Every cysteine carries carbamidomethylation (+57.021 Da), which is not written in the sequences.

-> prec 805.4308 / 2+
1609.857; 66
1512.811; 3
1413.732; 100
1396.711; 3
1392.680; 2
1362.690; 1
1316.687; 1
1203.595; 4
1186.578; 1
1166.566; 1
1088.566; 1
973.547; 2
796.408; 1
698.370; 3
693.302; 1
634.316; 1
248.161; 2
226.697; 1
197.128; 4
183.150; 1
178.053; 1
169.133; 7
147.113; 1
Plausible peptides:
* PVPLDDSNRPASLTK: 0.99
Precursor mass error: -0.1 ppm; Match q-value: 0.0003; Source protein: Bcl-2-associated transcription factor 1 (BCLAF1, Q9NYF8); Location: 553-567; Termini: one end was not made by the enzyme; Residues whose order the peaks leave open: S7-L13
Explained peaks:
m/z 147.113: y1
m/z 169.133: a2
m/z 197.128: b2
m/z 248.161: y2
m/z 698.370: y13-H2O²⁺
m/z 973.547: y9
m/z 1088.566: y10
m/z 1186.578: y11-NH3
m/z 1203.595: y11
m/z 1316.687: y12
m/z 1362.690: b13
m/z 1396.711: y13-NH3
m/z 1413.732: y13
m/z 1512.811: y14
m/z 1609.857: parent

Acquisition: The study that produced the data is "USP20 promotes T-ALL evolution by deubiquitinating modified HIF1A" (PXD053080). The sample under study is from Homo sapiens. The sample: material: cell lysate immunoprecipitate; genotype: USP20-Flag overexpression; treatment: anti-Flag (USP20-Flag) pull-down. Cleaved with trypsin. Acquisition instrument: Orbitrap Exploris 480. Peaks come from MaxQuant's processed lists, in which most multiply charged fragments are given as 1+.